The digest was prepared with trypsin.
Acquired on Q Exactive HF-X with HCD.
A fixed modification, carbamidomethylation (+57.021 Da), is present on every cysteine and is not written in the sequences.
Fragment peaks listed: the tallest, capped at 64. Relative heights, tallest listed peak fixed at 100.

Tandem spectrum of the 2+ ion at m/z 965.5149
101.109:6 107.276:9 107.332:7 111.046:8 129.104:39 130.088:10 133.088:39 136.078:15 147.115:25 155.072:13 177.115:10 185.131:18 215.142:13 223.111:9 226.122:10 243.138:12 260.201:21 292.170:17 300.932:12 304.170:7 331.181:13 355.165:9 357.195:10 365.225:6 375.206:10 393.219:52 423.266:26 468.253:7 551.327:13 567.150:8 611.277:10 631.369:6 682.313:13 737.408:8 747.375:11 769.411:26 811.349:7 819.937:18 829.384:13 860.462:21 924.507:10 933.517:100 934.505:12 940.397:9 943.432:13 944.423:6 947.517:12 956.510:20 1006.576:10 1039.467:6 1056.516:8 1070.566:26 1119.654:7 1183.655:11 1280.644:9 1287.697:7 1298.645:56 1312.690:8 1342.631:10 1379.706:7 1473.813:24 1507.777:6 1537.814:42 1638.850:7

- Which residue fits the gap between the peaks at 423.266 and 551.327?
  Gap: 128.061 | Match: glutamine (Q) | Residue mass: 128.059

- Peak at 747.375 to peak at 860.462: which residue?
  The spacing comes out at 113.087. That corresponds to leucine or isoleucine (L/I), residue mass 113.084.

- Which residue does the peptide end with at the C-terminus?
  Lysine, written K.

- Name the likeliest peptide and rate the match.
  KYTPQEISAM[Oxidation]TLQYLK
Estimated probability: 99%

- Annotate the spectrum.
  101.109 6 a1
107.276 9 unassigned
107.332 7 unassigned
111.046 8 unassigned
129.104 39 y1-18
130.088 10 y1-17
133.088 39 unassigned
136.078 15 immonium Y
147.115 25 y1
155.072 13 unassigned
177.115 10 unassigned
185.131 18 unassigned
215.142 13 unassigned
223.111 9 unassigned
226.122 10 unassigned
243.138 12 unassigned
260.201 21 y2
292.170 17 b2
300.932 12 unassigned
304.170 7 unassigned
331.181 13 unassigned
355.165 9 internal PQE
357.195 10 unassigned
365.225 6 a3
375.206 10 b3-18
393.219 52 b3
423.266 26 y3
468.253 7 internal PQEI
551.327 13 y4
567.150 8 unassigned
611.277 10 unassigned
631.369 6 unassigned
682.313 13 unassigned
737.408 8 y13-64^2
747.375 11 b6
769.411 26 y13^2
811.349 7 unassigned
819.937 18 y14^2
829.384 13 unassigned
860.462 21 b7
924.507 10 unassigned
933.517 100 parent-64^2
934.505 12 unassigned
940.397 9 unassigned
943.432 13 unassigned
944.423 6 unassigned
947.517 12 unassigned
956.510 20 parent-18^2
1006.576 10 y9-64
1039.467 6 unassigned
1056.516 8 unassigned
1070.566 26 y9
1119.654 7 y10-64
1183.655 11 y10
1280.644 9 unassigned
1287.697 7 unassigned
1298.645 56 unassigned
1312.690 8 y11
1342.631 10 unassigned
1379.706 7 b12
1473.813 24 y13-64
1507.777 6 b13
1537.814 42 y13
1638.850 7 y14

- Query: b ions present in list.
  b2, b3, b6, b7, b12 and b13.

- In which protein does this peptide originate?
  Chaperone protein DnaK (dnaK, A0AAW8R8X6, Carnobacterium divergens), residues 84 to 99.